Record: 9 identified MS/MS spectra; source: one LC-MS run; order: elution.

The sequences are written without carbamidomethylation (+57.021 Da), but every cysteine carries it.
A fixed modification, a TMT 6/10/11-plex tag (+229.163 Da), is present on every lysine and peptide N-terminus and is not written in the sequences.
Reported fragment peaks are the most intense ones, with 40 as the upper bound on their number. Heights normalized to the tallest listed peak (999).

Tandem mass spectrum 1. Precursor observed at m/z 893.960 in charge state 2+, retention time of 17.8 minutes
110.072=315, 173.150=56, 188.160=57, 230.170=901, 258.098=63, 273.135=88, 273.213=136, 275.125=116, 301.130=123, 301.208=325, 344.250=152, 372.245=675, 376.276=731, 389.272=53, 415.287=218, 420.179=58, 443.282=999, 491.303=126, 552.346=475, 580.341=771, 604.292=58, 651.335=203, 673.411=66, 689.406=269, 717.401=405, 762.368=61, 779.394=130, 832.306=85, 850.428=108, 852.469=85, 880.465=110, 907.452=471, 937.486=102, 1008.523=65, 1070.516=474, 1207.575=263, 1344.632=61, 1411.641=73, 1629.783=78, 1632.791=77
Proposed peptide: AAAHHYGAQCDK
Certainty: 99%
Alternatives: nothing close
Molecular formula: C71[13C]8H121N21[15N]2O22S; Source protein: NADH dehydrogenase [ubiquinone] 1 alpha subcomplex subunit 8 (Ndufa8, Q9DCJ5); Order not fixed by the main ion series: none
What each peak is: {"imm H": 110.072, "tag ion": 230.170, "int. HY-CO": 273.135, "a1": 273.213, "int. HH": 275.125, "int. HY": 301.130, "b1": 301.208, "a2": 344.250, "b2": 372.245, "y1": 376.276, "a3": 415.287, "b3": 443.282, "y2": 491.303, "a4": 552.346, "b4": 580.341, "y8²⁺": 604.292, "y3": 651.335, "a5": 689.406, "b5": 717.401, "y4-NH3": 762.368, "y4": 779.394, "y5": 850.428, "a6": 852.469, "b6": 880.465, "y6": 907.452, "b7": 937.486, "b8": 1008.523, "y7": 1070.516, "y8": 1207.575, "y9": 1344.632, "b11": 1411.641}

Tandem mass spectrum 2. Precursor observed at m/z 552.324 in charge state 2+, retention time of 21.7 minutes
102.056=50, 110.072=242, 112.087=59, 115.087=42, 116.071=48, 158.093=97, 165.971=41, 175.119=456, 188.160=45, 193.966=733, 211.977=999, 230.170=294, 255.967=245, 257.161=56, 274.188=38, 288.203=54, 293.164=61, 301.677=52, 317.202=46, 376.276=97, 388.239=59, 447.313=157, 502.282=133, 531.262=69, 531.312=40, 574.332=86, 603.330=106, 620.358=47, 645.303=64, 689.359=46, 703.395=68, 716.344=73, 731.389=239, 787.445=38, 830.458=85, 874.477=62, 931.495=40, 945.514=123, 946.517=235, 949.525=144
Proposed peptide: SANTQVVR
Certainty: 99%
Alternatives: nothing close
Molecular formula: C43[13C]4H83N14[15N]O15; Source protein: Rho GTPase-activating protein 1 (Arhgap1, Q5FWK3); Order not fixed by the main ion series: none
What each peak is: {"imm R-NH3": 112.087, "y1-NH3": 158.093, "y1": 175.119, "tag ion": 230.170, "y2-NH3": 257.161, "y2": 274.188, "b1": 317.202, "b2": 388.239, "b3": 502.282, "b4": 603.330, "a5": 703.395, "b5": 731.389, "y7": 787.445, "b6": 830.458}
Looks chimeric with: ADDNATIR, charge 2, m/z 552.80; its peaks: y2 288.203, b3 531.262, y5 574.332, b4 645.303, y6 689.359, b5 716.344

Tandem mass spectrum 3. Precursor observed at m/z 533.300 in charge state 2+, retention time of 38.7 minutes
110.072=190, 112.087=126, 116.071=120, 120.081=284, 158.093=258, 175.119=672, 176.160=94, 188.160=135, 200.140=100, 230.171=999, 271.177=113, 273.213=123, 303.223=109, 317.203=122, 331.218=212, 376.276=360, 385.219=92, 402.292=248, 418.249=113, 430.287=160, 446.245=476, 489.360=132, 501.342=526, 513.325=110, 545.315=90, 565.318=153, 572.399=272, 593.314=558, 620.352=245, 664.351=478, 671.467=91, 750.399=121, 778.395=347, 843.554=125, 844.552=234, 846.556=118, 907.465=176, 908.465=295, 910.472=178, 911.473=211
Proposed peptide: SEFANLR
Certainty: 99%
Alternatives: nothing close
Molecular formula: C44[13C]4H77N12[15N]O14; Source protein: Coiled-coil domain-containing protein 90B, mitochondrial (Ccdc90b, Q8C3X2); Order not fixed by the main ion series: none
What each peak is: {"imm R-NH3": 112.087, "imm F": 120.081, "y1-NH3": 158.093, "y1": 175.119, "tag ion": 230.171, "y2-NH3": 271.177, "b1": 317.203, "y3-NH3": 385.219, "a2": 418.249, "b2": 446.245, "a3": 565.318, "b3": 593.314, "y5": 620.352, "b4": 664.351, "a5": 750.399, "b5": 778.395}

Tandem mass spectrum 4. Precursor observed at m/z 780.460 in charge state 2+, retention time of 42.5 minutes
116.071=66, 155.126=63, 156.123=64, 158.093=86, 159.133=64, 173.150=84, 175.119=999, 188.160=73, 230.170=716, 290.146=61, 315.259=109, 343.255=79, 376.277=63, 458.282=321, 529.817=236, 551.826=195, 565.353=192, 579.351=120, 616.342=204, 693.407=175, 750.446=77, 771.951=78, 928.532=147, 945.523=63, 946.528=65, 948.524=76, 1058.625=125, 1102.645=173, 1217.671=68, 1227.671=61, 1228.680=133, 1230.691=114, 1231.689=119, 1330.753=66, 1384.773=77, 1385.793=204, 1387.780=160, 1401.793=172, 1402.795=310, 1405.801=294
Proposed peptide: LDKENVLDR
Certainty: 90%
Alternatives: nothing close
Molecular formula: C62[13C]8H120N16[15N]2O21; Source protein: Tropomyosin alpha-3 chain (Tpm3, P21107); Order not fixed by the main ion series: K3-E4
What each peak is: {"y1-NH3": 158.093, "y1": 175.119, "tag ion": 230.170, "y2": 290.146, "a1": 315.259, "b1": 343.255, "b2": 458.282, "b5²⁺": 529.817, "y7²⁺": 551.826, "b6²⁺": 579.351, "y5": 616.342, "b8²⁺": 693.407, "precursor-NH3²⁺": 771.951, "b5": 1058.625, "y7": 1102.645, "y8": 1217.671}

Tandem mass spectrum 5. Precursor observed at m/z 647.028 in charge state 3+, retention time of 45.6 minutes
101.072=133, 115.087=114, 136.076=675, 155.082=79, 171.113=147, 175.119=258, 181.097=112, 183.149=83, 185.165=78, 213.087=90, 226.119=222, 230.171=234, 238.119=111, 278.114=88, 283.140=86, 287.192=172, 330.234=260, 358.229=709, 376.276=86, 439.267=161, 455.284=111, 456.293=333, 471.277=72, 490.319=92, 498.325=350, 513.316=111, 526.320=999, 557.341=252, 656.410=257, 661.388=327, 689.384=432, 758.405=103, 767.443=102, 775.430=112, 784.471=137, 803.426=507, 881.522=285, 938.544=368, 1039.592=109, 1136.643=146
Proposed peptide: GAPAYNPTGPQVTPLAR
Certainty: 99%
Alternatives: nothing close
Molecular formula: C84[13C]4H140N23[15N]O25; Source protein: LIM domain-binding protein 3 (Ldb3, Q9JKS4); Order not fixed by the main ion series: P14-A16
What each peak is: {"imm Q": 101.072, "imm Y": 136.076, "int. GP": 155.082, "y1": 175.119, "int. PQ": 226.119, "tag ion": 230.171, "int. YN": 278.114, "int. GPQ": 283.140, "b1": 287.192, "a2": 330.234, "b2": 358.229, "y4-NH3": 439.267, "b3": 455.284, "y4": 456.293, "a4": 498.325, "b4": 526.320, "y5": 557.341, "y6": 656.410, "a5": 661.388, "b5": 689.384, "y7-NH3": 767.443, "a6": 775.430, "y7": 784.471, "b6": 803.426, "y8": 881.522, "y9": 938.544, "y10": 1039.592, "y11": 1136.643}

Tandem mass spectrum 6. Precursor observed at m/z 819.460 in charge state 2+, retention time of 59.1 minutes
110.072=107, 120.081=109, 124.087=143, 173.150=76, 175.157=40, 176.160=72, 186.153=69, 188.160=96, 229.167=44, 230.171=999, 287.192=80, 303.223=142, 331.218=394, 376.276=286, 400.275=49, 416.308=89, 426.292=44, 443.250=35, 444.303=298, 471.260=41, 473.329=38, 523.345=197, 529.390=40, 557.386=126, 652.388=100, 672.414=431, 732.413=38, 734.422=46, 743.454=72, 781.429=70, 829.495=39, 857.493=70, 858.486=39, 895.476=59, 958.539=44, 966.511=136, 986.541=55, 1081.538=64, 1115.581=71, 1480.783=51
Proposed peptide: TLLDANEEFK
Certainty: 90%
Alternatives: nothing close
Molecular formula: C68[13C]8H122N14[15N]2O23; Source protein: Vesicle transport protein SEC20 (Bnip1, Q6QD59); Order not fixed by the main ion series: none
What each peak is: {"imm F": 120.081, "tag ion": 230.171, "a1": 303.223, "b1": 331.218, "y1": 376.276, "a2": 416.308, "b2-H2O": 426.292, "b2": 444.303, "y2": 523.345, "a3": 529.390, "b3": 557.386, "y3": 652.388, "b4": 672.414, "b5": 743.454, "y4": 781.429, "a6": 829.495, "b6": 857.493, "y5": 895.476, "a7": 958.539, "y6": 966.511, "b7": 986.541, "y7": 1081.538, "b8": 1115.581}

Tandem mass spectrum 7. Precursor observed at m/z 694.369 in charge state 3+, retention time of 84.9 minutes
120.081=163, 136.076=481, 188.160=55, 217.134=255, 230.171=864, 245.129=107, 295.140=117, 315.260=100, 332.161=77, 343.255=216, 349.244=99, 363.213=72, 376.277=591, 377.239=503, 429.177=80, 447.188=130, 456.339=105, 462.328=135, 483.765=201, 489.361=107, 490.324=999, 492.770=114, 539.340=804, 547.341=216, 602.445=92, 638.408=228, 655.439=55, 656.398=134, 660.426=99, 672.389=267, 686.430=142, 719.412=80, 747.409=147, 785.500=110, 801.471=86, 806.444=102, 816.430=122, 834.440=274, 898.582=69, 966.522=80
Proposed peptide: FIPCSPFSDYVYK
Certainty: 99%
Alternatives: nothing close
Molecular formula: C94[13C]8H147N17[15N]2O25S; Source protein: Dihydropyrimidinase-related protein 3 (Dpysl3, Q62188); Order not fixed by the main ion series: P3-C4, P6-D9
What each peak is: {"imm F": 120.081, "imm Y": 136.076, "int. PF-CO": 217.134, "tag ion": 230.171, "int. PF": 245.129, "int. SPF": 332.161, "a1": 349.244, "y1": 376.277, "b1": 377.239, "int. PFSD": 447.188, "a2": 462.328, "b2": 490.324, "y2": 539.340, "y3": 638.408, "a4": 719.412, "b4": 747.409, "y4": 801.471, "a5": 806.444, "b5-H2O": 816.430, "b5": 834.440}
Looks chimeric with: LLTEVILK, charge 2, m/z 693.97; its peaks: b2 456.339, y2 489.361, y3 602.445, b4 686.430, b5 785.500, b6 898.582

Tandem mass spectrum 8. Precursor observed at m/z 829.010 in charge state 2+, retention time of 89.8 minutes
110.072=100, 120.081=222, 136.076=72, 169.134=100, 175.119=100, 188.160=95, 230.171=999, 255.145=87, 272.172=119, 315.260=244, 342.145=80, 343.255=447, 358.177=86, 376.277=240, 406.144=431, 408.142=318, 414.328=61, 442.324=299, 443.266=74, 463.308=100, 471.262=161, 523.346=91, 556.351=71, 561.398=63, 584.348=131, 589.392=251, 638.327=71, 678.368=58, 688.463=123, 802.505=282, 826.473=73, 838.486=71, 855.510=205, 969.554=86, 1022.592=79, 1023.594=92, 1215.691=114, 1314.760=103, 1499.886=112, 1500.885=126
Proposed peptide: LVFVNPPYLLPR
Certainty: 99%
Alternatives: nothing close
Molecular formula: C79[13C]4H130N17[15N]O17; Source protein: Cullin-associated NEDD8-dissociated protein 2 (Cand2, Q6ZQ73); Order not fixed by the main ion series: P6-L10
What each peak is: {"imm F": 120.081, "imm Y": 136.076, "y1": 175.119, "tag ion": 230.171, "y2-NH3": 255.145, "y2": 272.172, "a1": 315.260, "b1": 343.255, "int. PPY": 358.177, "a2": 414.328, "b2": 442.324, "int. PPYL": 471.262, "a3": 561.398, "int. PPYLL": 584.348, "b3": 589.392, "b4": 688.463, "b5": 802.505, "y7-NH3": 838.486, "y7": 855.510, "y8": 969.554, "y10": 1215.691, "y11": 1314.760}

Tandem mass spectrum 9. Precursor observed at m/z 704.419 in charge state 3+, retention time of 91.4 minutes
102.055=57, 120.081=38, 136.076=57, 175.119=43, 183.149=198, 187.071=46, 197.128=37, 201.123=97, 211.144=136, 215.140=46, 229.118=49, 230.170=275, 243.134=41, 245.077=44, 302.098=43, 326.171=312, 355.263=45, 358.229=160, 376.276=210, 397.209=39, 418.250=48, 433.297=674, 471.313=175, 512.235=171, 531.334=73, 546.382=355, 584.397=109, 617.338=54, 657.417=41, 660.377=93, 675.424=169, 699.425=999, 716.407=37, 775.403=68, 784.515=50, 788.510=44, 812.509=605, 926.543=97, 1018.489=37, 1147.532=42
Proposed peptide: QLLDLPLDADLEIGK
Certainty: 99%
Alternatives: nothing close
Molecular formula: C90[13C]8H165N19[15N]2O29; Source protein: Centromere/kinetochore protein zw10 homolog (Zw10, O54692); Order not fixed by the main ion series: P6-D10
What each peak is: {"imm E": 102.055, "int. LP-CO": 183.149, "int. DA": 187.071, "int. LD-CO": 201.123, "int. LP": 211.144, "int. LE-CO": 215.140, "int. LD": 229.118, "tag ion": 230.170, "int. LE": 243.134, "int. DAD": 302.098, "int. DLP": 326.171, "b1": 358.229, "y1": 376.276, "int. PLDA": 397.209, "y2": 433.297, "b2": 471.313, "int. PLDAD": 512.235, "y3": 546.382, "b3": 584.397, "y4-H2O": 657.417, "y4": 675.424, "b4": 699.425, "a5": 784.515, "y5": 788.510, "b5": 812.509}
Looks chimeric with: TSIEDQDELSSLLQVPLVAGTVNR, charge 4, m/z 704.13; its peaks: y1 175.119, b2 418.250, b3 531.334, y6 617.338, b4 660.377, y7 716.407, b5 775.403, y9 926.543, b7 1018.489, b8 1147.532

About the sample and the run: Taxon: Mus musculus. Experimental condition: material: skeletal muscle. Peptides were produced with trypsin as the protease. Tandem mass spectra were obtained on Q Exactive HF.